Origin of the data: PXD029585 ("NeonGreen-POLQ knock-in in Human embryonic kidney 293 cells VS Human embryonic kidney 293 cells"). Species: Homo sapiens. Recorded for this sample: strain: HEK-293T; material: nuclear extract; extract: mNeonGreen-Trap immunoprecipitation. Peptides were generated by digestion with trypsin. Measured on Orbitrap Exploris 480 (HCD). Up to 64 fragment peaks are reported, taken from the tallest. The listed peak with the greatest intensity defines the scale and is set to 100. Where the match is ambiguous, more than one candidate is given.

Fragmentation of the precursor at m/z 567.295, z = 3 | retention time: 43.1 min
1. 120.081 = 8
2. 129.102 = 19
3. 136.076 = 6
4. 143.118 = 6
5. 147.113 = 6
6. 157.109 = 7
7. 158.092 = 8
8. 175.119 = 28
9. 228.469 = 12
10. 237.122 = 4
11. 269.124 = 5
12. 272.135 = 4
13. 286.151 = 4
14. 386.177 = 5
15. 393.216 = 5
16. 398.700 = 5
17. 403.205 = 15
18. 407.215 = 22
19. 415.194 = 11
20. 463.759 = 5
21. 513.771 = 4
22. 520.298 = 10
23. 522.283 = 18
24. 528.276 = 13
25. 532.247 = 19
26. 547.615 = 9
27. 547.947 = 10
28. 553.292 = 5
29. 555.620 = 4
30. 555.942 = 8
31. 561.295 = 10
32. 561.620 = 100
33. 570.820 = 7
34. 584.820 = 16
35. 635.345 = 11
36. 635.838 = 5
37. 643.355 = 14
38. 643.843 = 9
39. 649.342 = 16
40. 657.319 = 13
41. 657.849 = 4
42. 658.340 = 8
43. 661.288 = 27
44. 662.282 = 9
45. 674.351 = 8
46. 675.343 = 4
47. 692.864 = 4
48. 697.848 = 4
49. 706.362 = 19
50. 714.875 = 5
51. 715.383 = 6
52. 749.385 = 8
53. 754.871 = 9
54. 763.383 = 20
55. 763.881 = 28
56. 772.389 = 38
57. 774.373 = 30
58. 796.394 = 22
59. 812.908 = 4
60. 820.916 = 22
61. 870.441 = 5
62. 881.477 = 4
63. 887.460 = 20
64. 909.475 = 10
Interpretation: REELERILEENNR, very high
Calculated monoisotopic mass: 1698.8649 Da | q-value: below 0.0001 | Protein's organism: Homo sapiens | Measured neutral mass: 1698.863 Da
Peak annotations: 157.109 [y1-H2O] | 158.092 [y1-NH3] | 175.119 [y1] | 269.124 [b2-NH3] | 272.135 [y2-NH3] | 286.151 [b2] | 386.177 [y3-NH3] | 398.700 [b6-NH3++] | 403.205 [y3] | 407.215 [b6++] | 415.194 [b3] | 463.759 [b7++] | 513.771 [y8-NH3++] | 520.298 [b8++] | 522.283 [y8++] | 528.276 [b4] | 532.247 [y4] | 561.295 [prec-H2O+++] | 561.620 [prec-NH3+++] | 584.820 [b9++] | 649.342 [b10++] | 657.319 [b5] | 661.288 [y5] | 697.848 [b11-NH3++] | 706.362 [b11++] | 754.871 [b12-NH3++] | 763.383 [b12++] | 763.881 [y12-NH3++] | 772.389 [y12++] | 774.373 [y6] | 796.394 [b6-NH3] | 887.460 [y7] | 909.475 [b7-NH3]